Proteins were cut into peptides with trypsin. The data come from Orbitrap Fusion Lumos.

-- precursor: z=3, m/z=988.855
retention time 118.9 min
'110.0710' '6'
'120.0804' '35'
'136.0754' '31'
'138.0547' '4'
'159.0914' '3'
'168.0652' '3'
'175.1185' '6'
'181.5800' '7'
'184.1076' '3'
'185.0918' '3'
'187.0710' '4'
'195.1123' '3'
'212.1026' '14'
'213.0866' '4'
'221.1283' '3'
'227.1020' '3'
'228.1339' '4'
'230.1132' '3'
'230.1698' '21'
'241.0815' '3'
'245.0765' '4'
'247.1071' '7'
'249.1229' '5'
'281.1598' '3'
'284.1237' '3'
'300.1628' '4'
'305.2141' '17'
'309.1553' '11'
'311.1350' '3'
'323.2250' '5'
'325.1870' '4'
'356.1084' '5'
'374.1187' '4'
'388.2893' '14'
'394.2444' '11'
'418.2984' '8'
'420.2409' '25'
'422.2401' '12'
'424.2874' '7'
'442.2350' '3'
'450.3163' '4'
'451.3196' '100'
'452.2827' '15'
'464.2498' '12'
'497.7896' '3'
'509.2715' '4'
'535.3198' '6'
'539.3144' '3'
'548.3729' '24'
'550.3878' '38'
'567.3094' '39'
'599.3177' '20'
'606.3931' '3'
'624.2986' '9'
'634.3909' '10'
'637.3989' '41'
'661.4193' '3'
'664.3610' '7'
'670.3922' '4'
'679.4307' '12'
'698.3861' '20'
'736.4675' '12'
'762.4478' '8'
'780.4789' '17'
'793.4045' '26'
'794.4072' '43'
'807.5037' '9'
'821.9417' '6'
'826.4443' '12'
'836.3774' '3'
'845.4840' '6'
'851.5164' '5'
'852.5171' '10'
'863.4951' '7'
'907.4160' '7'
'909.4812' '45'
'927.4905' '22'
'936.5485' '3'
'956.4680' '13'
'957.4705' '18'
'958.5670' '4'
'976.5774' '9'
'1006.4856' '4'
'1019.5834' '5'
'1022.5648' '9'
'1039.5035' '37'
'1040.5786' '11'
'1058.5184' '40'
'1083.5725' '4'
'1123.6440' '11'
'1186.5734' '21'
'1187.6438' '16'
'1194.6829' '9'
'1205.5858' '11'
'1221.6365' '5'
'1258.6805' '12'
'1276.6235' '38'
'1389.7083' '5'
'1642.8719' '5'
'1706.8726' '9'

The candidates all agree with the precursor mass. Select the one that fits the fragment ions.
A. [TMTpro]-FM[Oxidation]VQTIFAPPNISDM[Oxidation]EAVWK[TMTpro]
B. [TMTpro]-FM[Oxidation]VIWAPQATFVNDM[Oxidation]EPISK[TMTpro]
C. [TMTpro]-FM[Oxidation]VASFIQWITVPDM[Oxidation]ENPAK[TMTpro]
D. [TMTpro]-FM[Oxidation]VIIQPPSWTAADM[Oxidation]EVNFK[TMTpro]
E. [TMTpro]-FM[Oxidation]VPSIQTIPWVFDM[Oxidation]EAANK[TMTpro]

Best fit: A
Counting the matched b and y ions gives 15 for A, 4 for B, 4 for C, 4 for D and 4 for E.

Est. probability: 99%
Assignments:
451.3196,y1
637.3989,y2
736.4675,y3
807.5037,y4
936.5485,y5
1083.5725,y6
1706.8726,y12
452.2827,b1
599.3177,b2
698.3861,b3
826.4443,b4
927.4905,b5
1040.5786,b6
1187.6438,b7
1258.6805,b8
1019.5834,y6-CH4SO
1221.6365,y8-CH4SO
1642.8719,y12-CH4SO
535.3198,b2-CH4SO
634.3909,b3-CH4SO
762.4478,b4-CH4SO
863.4951,b5-CH4SO
909.4812,b5-H2O
976.5774,b6-CH4SO
1022.5648,b6-H2O
1123.6440,b7-CH4SO
1194.6829,b8-CH4SO
424.2874,a1
670.3922,a3
309.1553,int PPN
325.1870,int PNI
422.2401,int PPNI
509.2715,int PPNIS
624.2986,int PPNISD
120.0804,Imm-F
159.0914,Imm-W
305.2141,whole tag
Probable second peptide in the scan: [TMTpro]-DFPEYTFAIADEEDYATEVK[TMTpro]/3 at m/z 987.82, with y2 550.3878, b2 567.3094, b3 664.3610, y3 679.4307, y4 780.4789, b4 793.4045, y5 851.5164, b5 956.4680